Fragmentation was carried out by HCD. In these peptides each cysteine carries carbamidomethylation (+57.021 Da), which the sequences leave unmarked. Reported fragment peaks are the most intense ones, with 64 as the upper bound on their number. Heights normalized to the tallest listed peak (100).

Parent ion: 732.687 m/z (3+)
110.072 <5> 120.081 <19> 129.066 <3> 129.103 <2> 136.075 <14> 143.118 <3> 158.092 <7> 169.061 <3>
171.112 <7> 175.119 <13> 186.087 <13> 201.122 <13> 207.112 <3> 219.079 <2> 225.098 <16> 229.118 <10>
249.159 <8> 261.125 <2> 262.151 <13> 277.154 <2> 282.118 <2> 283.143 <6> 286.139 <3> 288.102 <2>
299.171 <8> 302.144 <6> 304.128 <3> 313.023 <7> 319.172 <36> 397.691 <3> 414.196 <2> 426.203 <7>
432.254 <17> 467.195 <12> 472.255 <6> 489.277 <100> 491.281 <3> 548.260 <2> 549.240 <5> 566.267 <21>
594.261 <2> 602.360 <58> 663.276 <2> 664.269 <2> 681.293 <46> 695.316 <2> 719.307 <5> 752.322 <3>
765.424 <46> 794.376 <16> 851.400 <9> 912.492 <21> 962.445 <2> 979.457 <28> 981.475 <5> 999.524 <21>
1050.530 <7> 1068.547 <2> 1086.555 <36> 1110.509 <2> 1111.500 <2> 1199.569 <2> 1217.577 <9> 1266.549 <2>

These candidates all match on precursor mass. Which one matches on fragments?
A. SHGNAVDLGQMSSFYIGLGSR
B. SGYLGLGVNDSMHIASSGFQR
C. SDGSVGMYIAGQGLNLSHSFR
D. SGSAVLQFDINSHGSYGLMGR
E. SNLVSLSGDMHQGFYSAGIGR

Answer: A
Matching b and y ions: 20 for A, 1 for B, 1 for C, 1 for D and 1 for E.

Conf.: 99%
Assignments: 110.07 H immonium; 120.08 F immonium; 136.08 Y immonium; 143.12 internal AV-CO; 158.09 y1-NH3; 171.11 internal AV; 175.12 y1; 186.09 internal NA; 201.12 internal DL-CO; 219.08 internal MS; 225.10 b2; 229.12 internal DL; 249.16 internal YI-CO; 262.15 y2; 277.15 internal YI; 282.12 b3; 286.14 internal AVD; 299.17 internal LGQ; 302.14 y3-NH3; 319.17 y3; 397.69 b8(2+); 414.20 internal DLGQ; 426.20 b9(2+); 432.25 y4; 467.20 b5; 472.26 y5-NH3; 489.28 y5; 548.26 b6-H2O; 549.24 b6-NH3; 566.27 b6; 602.36 y6; 663.28 b7-H2O; 664.27 b7-NH3; 681.29 b7; 765.42 y7; 794.38 b8; 851.40 b9; 912.49 y8; 979.46 b10; 999.52 y9; 1068.55 y10-H2O; 1086.56 y10; 1266.55 b13-H2O